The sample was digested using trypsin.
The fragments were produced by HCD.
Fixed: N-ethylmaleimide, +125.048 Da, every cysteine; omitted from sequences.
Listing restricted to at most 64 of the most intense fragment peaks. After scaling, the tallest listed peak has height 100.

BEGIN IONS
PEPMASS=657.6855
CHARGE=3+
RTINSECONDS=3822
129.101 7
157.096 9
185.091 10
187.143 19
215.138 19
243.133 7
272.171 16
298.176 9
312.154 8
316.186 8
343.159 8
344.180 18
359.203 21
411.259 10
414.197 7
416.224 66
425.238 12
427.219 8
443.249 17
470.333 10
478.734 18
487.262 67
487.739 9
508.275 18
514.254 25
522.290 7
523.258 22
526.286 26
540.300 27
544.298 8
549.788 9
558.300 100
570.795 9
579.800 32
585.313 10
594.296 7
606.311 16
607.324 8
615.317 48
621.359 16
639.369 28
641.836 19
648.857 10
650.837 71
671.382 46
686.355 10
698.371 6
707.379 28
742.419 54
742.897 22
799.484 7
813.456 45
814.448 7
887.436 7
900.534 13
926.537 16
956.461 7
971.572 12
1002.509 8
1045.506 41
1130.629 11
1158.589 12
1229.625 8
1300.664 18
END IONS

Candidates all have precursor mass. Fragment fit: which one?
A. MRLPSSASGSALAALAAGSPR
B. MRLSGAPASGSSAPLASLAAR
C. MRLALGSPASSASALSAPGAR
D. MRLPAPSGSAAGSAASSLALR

It's A: MRLPSSASGSALAALAAGSPR. b and y ions with a match: 22 for A, 1 for B, 8 for C and 0 for D.

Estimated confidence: very strong
Ion assignments: y6 at 558.300 | b14^2 at 650.837 | y5 at 487.262 | y4 at 416.224 | y8 at 742.419 | b13^2 at 615.317 | y7 at 671.382 | y9 at 813.456 | b11 at 1045.506 | b12^2 at 579.800 | b15^2 at 707.379 | b11-18^2 at 514.254 | b16^2 at 742.897 | b11^2 at 523.258 | y3 at 359.203 | b14-18^2 at 641.836 | b10-18^2 at 478.734 | b14 at 1300.664 | y10 at 926.537 | b13-18^2 at 606.311 | y2 at 272.171 | b12 at 1158.589 | b5 at 585.313 | int PS at 185.091 | b12-18^2 at 570.795 | b10^2 at 487.739 | int LPS at 298.176 | int PS-28 at 157.096 | int PSSA at 343.159 | b13 at 1229.625 | b10-18 at 956.461 | b9 at 887.436 | b15-18^2 at 698.371